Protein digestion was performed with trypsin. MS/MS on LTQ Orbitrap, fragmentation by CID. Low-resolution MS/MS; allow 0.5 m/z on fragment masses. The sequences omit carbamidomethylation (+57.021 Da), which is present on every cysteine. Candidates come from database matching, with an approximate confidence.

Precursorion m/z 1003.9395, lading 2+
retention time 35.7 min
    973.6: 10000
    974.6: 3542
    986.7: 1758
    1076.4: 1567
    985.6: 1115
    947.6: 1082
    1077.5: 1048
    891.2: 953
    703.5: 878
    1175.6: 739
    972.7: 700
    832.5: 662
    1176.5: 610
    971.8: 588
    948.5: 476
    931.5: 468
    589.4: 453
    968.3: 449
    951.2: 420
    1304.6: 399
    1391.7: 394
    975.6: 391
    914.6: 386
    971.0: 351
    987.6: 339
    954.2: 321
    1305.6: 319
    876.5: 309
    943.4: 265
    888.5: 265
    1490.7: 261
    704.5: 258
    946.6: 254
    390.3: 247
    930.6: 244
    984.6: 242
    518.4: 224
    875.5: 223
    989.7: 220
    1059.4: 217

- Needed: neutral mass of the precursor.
  Take the m/z, subtract 1.00728, multiply what remains by 2, and you get 2005.864 Da.

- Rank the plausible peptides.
  LLNDCSEVEDENAQTGGR (99%)

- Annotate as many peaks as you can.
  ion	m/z
y4	390.3
y5	518.4
y6	589.4
y9	947.6
y10	1076.4
y13	1391.7
y16++	891.2
b8	931.5
y9-NH3	930.6
y10-NH3	1059.4
b8-NH3	914.6
y7 or b6	703.5
y9 13C	948.5
y10 13C	1077.5

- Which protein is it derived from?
  Neurofibromin (Nf1, Q04690), residues 1115 to 1132.

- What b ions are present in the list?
  b8.

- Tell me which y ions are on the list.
  y4, y5, y6, y9, y10, y13 and y16.

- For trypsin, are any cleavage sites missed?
  It has none.